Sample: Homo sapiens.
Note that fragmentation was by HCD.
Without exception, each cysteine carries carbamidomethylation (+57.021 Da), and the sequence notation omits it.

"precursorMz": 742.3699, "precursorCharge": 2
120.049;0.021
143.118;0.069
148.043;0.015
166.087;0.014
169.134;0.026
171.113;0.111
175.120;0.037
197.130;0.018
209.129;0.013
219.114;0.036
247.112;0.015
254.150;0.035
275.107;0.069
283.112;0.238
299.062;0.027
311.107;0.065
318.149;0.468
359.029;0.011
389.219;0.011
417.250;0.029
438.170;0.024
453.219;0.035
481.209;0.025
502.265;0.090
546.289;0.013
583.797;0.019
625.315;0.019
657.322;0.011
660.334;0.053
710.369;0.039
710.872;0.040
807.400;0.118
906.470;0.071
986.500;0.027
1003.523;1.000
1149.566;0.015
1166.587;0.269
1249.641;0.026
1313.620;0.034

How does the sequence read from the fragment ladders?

For precursor m/z 742.3699 and charge 2+: neutral mass 1482.725 Da.

The y-ion series, read from the C-terminus, with a start of 19.018 (water plus a proton):
y1 175.120: +156.102 = R
y3 417.250: +242.130 = possibly E + L/I, or K + N (order not shown)
y4 546.289: +129.039 = E
y5 660.334: +114.045 = N
y6 807.400: +147.066 = F
y7 906.470: +99.070 = V
y8 1003.523: +97.053 = P
y9 1166.587: +163.064 = Y
y10 1313.620: +147.033 = M(+15.99)
Remainder from the last y ion to MH+: 170.11 = possibly A + V, or G + L/I (order not shown)

b ions, from the N-terminus, starting at a proton (1.007):
b2 171.113: +170.106 = possibly A + V, or G + L/I (order not shown)
b3 318.149: +147.036 = M(+15.99)
b4 481.209: +163.060 = Y

So far the sequence reads <170.106>M[+15.9949]YPVFNE<242.130>R, with masses in place of the unread parts.

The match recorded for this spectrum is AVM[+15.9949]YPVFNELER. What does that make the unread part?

AV weighs 170.106, for the gap of 170.106.
LE weighs 242.127, for the gap of 242.130.
Total: 1482.718 Da calculated, 1482.725 Da from the precursor.

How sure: 99%
Fragment matches:
- y8, 1003.52
- b3, 318.15
- y9, 1166.59
- internal M[+15.9949]Y-CO, 283.11
- y6, 807.40
- b2, 171.11
- y8²⁺, 502.27
- y7, 906.47
- a2, 143.12
- internal M[+15.9949]Y, 311.11
- y5, 660.33
- p-CH4SO²⁺ 13C, 710.87
- p-CH4SO²⁺, 710.37
- y1, 175.12
- a4, 453.22
- b3-CH4SO, 254.15
- y10, 1313.62
- y3, 417.25
- y8-NH3, 986.50
- internal PV-CO, 169.13
- b4, 481.21
- y9²⁺, 583.80
- internal PV, 197.13
- y9-NH3, 1149.57
- internal VM[+15.9949], 247.11
- y4, 546.29